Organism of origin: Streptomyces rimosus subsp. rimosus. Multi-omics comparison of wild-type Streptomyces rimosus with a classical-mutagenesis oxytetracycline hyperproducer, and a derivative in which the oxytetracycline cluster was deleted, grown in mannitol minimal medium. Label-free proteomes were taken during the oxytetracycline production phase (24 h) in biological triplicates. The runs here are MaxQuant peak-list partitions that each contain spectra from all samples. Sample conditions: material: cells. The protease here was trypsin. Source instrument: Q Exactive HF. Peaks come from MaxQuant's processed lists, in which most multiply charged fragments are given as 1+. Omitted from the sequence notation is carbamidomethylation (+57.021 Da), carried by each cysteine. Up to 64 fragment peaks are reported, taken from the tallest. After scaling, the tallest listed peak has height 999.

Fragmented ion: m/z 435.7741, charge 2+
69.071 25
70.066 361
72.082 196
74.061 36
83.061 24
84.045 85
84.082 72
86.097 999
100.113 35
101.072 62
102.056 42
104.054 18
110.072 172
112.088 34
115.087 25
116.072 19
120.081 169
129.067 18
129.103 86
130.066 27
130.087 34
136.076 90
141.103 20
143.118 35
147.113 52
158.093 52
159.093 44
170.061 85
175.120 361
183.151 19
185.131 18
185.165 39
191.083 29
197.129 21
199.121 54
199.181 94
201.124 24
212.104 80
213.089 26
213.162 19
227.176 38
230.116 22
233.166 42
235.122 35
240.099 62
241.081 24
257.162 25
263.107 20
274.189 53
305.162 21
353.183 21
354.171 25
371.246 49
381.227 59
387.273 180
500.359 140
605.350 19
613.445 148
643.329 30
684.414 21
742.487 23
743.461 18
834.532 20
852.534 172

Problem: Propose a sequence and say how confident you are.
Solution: QELLLVR
Match probability: 99%
Competing matches: n/a

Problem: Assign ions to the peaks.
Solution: {"72.082": "imm V", "84.045": "imm E-H2O", "86.097": "imm L/I", "101.072": "a_1+", "102.056": "imm E", "112.088": "imm R-NH3", "158.093": "y_1-NH3+", "175.120": "y_1+", "185.165": "internal LV-CO", "199.181": "internal LL-CO", "213.162": "internal LV", "227.176": "internal LL", "230.116": "a_2+", "240.099": "b_2-H2O+", "241.081": "b_2-NH3+", "257.162": "y_2-NH3+", "274.189": "y_2+", "353.183": "b_3-H2O+", "354.171": "b_3-NH3+", "387.273": "y_3+", "500.359": "y_4+", "613.445": "y_5+", "742.487": "y_6+"}